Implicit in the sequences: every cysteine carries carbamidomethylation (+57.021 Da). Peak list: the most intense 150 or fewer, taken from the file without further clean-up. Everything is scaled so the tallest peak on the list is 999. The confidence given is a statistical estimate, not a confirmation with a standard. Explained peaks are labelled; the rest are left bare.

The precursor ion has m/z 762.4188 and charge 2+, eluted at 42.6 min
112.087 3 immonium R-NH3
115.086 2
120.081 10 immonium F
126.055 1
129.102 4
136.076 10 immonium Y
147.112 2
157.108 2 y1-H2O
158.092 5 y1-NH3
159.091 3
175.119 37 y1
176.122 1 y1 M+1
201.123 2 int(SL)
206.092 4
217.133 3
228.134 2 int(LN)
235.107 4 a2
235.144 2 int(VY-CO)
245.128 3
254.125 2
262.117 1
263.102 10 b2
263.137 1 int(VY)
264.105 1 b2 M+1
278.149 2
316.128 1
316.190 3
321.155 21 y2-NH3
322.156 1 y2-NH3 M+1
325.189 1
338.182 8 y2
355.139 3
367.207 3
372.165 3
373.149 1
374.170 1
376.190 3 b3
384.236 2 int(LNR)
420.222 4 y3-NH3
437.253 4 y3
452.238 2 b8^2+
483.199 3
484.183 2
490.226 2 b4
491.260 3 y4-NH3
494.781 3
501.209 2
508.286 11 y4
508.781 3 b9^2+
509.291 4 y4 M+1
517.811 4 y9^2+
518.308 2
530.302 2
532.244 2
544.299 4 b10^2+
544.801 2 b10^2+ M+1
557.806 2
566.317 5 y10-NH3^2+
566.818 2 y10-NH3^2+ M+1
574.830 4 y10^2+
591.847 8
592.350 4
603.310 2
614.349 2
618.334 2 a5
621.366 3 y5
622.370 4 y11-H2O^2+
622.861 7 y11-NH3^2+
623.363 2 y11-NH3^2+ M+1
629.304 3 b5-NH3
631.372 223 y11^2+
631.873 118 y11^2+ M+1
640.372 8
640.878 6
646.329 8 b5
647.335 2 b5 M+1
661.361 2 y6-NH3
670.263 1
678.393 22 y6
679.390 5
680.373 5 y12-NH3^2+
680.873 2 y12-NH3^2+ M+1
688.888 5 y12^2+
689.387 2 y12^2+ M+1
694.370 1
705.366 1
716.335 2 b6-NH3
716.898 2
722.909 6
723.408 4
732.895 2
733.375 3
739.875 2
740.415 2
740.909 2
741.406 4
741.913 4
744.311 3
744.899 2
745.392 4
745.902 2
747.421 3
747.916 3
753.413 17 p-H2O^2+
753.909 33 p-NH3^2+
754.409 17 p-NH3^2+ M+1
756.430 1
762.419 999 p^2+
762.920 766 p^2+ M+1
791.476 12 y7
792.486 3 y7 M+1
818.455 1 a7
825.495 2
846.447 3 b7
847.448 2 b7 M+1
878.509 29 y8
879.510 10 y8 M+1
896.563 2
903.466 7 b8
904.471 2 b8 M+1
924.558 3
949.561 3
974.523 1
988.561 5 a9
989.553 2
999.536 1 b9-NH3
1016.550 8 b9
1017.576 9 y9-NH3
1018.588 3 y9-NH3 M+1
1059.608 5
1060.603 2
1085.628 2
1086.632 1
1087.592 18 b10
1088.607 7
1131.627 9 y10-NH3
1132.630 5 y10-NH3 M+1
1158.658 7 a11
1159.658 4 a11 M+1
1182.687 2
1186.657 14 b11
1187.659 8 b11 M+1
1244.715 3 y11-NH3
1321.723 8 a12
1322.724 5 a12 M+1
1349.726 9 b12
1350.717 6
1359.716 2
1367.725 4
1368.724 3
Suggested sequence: FDLNRSLGIAVYR, probability 99%
Modifications: none
Theoretical neutral mass: 1522.8256 Da
Precursor mass error: -1.7 ppm
Bond coverage: 12 of 12
Observed mass: 1522.823 Da

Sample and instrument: Sample conditions: run type: standard. Fragmentation = HCD. These are synthetic peptides, not a digest.